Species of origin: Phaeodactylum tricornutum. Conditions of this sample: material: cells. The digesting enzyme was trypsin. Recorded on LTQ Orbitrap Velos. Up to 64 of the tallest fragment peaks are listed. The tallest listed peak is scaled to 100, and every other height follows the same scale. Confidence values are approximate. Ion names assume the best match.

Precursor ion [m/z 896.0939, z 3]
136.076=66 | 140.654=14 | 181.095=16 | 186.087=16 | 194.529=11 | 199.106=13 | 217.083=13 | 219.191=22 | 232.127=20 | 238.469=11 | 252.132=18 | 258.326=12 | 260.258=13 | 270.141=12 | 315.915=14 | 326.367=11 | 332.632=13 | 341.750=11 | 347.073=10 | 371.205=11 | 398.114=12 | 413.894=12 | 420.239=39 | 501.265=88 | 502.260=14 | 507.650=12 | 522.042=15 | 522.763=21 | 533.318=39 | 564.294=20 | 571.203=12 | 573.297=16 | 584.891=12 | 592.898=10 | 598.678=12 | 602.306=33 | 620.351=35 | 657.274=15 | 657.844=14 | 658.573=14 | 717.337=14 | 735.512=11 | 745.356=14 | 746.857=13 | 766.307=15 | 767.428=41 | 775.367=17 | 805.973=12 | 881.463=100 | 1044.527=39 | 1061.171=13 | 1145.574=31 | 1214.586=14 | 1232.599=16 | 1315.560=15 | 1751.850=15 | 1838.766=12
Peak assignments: 881.463 (b_5) | 501.265 (y_5) | 136.076 (imm Y) | 767.428 (b_4) | 1044.527 (b_6) | 420.239 (b_1) | 533.318 (b_2) | 620.351 (b_3) | 602.306 (y_6) | 1145.574 (b_7) | 232.127 (y_2) | 252.132 (internal PTA-H2O) | 186.087 (internal AN) | 181.095 (internal TP-H2O) | 1232.599 (b_8) | 1214.586 (b_8-H2O) | 217.083 (internal TD) | 199.106 (internal TP) | 270.141 (internal PTA)
Matches:
#1 (+304.21)-DISFNYTSTDTSDFSVTPTANV 99%
Chemical formula: C110[13C]7H176N27[15N]O44
Intensity explained: 56%
Protein match: Ribulose bisphosphate carboxylase large chain (rbcL, Q9TK52)
Protein positions: 469-490
Organism: Phaeodactylum tricornutum